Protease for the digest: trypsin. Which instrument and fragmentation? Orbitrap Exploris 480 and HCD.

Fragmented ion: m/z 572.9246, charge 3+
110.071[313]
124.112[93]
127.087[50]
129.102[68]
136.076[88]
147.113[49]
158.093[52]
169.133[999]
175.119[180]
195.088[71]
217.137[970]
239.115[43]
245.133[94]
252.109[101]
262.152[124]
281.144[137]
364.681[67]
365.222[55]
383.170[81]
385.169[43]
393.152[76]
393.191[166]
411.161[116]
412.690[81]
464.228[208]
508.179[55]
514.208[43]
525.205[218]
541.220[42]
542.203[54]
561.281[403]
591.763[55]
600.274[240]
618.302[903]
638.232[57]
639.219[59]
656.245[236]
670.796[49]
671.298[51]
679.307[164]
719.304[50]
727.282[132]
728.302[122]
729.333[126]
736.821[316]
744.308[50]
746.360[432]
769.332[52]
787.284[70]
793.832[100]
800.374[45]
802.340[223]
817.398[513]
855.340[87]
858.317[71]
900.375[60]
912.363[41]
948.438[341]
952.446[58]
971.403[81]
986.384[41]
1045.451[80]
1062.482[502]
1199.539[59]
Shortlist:
1. IMN[+0.9840]GTHNMAQGPAMSR: high
Chemical formula: C68H113N23O23S3
Calculated monoisotopic mass: 1715.7542 Da
Error: -1.3 ppm
Matched intensity: 70%
Bond coverage: 14 of 15
Neutral mass: 1715.752 Da
Residues whose order the peaks leave open: G4-T5
Ion assignments:
175.119,y1 +R
262.152,y2 +S
393.191,y3 +M
464.228,y4 +A
561.281,y5 +P
281.144,y5++
618.302,y6 +G
746.360,y7 +Q
817.398,y8 +A
948.438,y9 +M
1062.482,y10 +N
1199.539,y11 +H
600.274,y11++
679.307,y13++ +GT
736.821,y14++ +N[+0.9840]
802.340,y15++ +M
245.133,b2 +IM
769.332,b7
385.169,b7++
900.375,b8 +M
971.403,b9 +A
158.093,y1-NH3
729.333,y7-NH3
364.681,y7-H2O++
800.374,y8-NH3
1045.451,y10-NH3
591.763,y11-NH3++
670.796,y13-NH3++
793.832,y15-NH3++
719.304,b14-H2O++
217.137,a2
239.115,TH internal
252.109,HN internal
411.161,N[+0.9840]GTH internal
110.071,immonium H
671.298,y13-NH3++ isotope